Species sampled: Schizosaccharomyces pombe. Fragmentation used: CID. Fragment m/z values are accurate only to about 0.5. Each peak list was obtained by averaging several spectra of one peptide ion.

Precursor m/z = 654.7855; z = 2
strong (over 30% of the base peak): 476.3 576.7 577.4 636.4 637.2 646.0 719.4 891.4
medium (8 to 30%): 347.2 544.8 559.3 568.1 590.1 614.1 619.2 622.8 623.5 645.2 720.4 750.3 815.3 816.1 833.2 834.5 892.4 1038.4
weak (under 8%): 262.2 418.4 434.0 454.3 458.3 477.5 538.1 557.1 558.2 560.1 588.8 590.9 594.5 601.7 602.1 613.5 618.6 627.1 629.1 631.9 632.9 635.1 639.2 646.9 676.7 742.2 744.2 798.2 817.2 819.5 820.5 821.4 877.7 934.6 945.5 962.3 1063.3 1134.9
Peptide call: GVNM(ox)GDGWETAR
Match probability: 99%
PTMs: oxidation on M4
Theoretical neutral mass: 1307.5564 Da
Share of listed intensity explained: 49%
Protein's organism: Schizosaccharomyces pombe
Identified fragments:
ion	m/z
y10++	576.7
precursor-H2O++	646.0
y8	891.4
y4	476.3
y6	719.4
y5-NH3	645.2
y3	347.2
y6 13C	720.4
y7	834.5
b6	590.1
b8	833.2
a7	619.2
y8 13C	892.4
y9	1038.4
b8-H2O	815.3
b7-H2O	629.1
b6 13C	590.9
b9	962.3
b10	1063.3